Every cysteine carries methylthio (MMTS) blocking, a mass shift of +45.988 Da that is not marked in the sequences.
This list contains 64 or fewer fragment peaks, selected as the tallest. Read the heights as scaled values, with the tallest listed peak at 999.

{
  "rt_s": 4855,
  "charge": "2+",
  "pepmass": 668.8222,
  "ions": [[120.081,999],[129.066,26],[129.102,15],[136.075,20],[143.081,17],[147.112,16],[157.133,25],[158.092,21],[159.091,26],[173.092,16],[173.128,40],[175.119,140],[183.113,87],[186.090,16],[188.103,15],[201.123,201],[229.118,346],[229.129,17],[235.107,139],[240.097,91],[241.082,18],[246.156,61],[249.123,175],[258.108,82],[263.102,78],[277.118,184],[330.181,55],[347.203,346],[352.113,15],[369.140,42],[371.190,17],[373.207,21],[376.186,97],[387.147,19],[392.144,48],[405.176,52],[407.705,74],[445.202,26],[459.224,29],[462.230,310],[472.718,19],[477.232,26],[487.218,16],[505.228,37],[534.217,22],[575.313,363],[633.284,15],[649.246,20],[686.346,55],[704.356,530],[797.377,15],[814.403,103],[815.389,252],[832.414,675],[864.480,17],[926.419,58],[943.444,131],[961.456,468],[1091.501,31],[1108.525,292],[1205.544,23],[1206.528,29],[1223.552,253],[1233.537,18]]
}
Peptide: IDFEQELDTAR, low, 50%; LDFEQEIDTAR, low, 50%
Peak annotations for the first candidate: [(120.081, "Imm-F"), (158.092, "y1-NH3"), (173.092, "TA internal"), (175.119, "y1"), (201.123, "a2"), (229.118, "b2"), (229.129, "y2-NH3"), (235.107, "DF-CO internal"), (240.097, "EQ-H2O internal"), (246.156, "y2"), (249.123, "FE-CO internal"), (258.108, "EQ internal"), (263.102, "DF internal"), (277.118, "FE internal"), (347.203, "y3"), (371.190, "QEL internal"), (376.186, "b3"), (392.144, "DFE internal"), (405.176, "FEQ internal"), (407.705, "y7-H2O²⁺"), (445.202, "y4-NH3"), (462.230, "y4"), (472.718, "y8-NH3²⁺"), (477.232, "a4"), (487.218, "b4-H2O"), (505.228, "b4"), (534.217, "FEQE internal"), (575.313, "y5"), (633.284, "b5"), (686.346, "y6-H2O"), (704.356, "y6"), (814.403, "y7-H2O"), (815.389, "y7-NH3"), (832.414, "y7"), (943.444, "y8-H2O"), (961.456, "y8"), (1108.525, "y9"), (1205.544, "y10-H2O"), (1206.528, "y10-NH3"), (1223.552, "y10")]

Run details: The sample was prepared from Marchantia polymorpha. Proteins were proteolysed with trypsin. How were the spectra acquired? On Orbitrap Exploris 480, using HCD.